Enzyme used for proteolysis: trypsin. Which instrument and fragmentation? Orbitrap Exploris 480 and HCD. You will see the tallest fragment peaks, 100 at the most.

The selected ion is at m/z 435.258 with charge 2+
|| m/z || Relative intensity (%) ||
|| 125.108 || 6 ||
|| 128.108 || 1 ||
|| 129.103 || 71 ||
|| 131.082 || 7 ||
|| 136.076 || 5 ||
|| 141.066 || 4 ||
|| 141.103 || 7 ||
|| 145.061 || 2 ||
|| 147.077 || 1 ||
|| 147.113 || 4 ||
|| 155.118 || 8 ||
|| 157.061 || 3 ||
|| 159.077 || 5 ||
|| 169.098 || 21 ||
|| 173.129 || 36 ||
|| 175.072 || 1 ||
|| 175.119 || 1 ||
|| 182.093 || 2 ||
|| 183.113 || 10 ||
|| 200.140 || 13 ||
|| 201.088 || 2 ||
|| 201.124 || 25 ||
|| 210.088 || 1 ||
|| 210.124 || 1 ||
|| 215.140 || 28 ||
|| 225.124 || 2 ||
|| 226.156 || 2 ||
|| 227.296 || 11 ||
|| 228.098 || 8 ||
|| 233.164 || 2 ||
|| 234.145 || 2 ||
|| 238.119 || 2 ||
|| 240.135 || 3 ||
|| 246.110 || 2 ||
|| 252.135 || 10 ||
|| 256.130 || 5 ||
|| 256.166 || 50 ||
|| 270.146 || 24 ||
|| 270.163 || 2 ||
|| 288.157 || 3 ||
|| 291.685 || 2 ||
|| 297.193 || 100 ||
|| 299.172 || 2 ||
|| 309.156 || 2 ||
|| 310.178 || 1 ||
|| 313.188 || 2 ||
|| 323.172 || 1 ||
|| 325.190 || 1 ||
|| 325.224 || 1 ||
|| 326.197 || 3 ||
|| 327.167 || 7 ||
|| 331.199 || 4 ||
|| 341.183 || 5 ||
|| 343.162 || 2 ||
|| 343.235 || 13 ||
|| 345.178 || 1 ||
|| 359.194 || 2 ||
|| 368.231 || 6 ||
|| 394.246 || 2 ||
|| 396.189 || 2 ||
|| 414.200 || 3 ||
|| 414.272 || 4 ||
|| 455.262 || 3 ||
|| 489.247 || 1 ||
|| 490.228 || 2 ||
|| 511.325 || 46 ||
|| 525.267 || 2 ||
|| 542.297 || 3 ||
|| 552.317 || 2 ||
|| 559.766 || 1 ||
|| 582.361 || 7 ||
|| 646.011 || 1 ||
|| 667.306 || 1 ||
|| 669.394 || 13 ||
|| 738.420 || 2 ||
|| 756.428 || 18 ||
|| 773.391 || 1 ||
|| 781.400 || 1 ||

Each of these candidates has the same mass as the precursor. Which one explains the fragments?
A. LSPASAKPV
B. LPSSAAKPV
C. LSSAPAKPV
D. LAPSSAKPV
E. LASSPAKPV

Which one? C, LSSAPAKPV.

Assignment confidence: 0.99
Interpreted peaks: 131.08 [internal-SA-28]; 141.07 [internal-SA-18]; 141.10 [internal-AP-28]; 147.08 [internal-SS-28]; 157.06 [internal-SS-18]; 159.08 [internal-SA]; 169.10 [internal-AP]; 173.13 [a2]; 175.07 [internal-SS]; 183.11 [b2-18]; 200.14 [internal-AK]; 201.12 [b2]; 215.14 [y2]; 226.16 [internal-KP]; 228.10 [internal-SSA-18]; 238.12 [internal-SAP-18]; 240.14 [internal-APA]; 246.11 [internal-SSA]; 256.13 [internal-SAP]; 256.17 [y5^2]; 270.15 [b3-18]; 288.16 [b3]; 291.69 [y6^2]; 297.19 [internal-PAK]; 325.22 [y3-18]; 326.20 [y7-18^2]; 327.17 [internal-SAPA]; 331.20 [a4]; 341.18 [b4-18]; 343.16 [internal-SSAP]; 343.24 [y3]; 359.19 [b4]; 368.23 [internal-APAK]; 394.25 [internal-PAKP]; 414.27 [y4]; 511.33 [y5]; 582.36 [y6]; 669.39 [y7]; 738.42 [y8-18]; 756.43 [y8]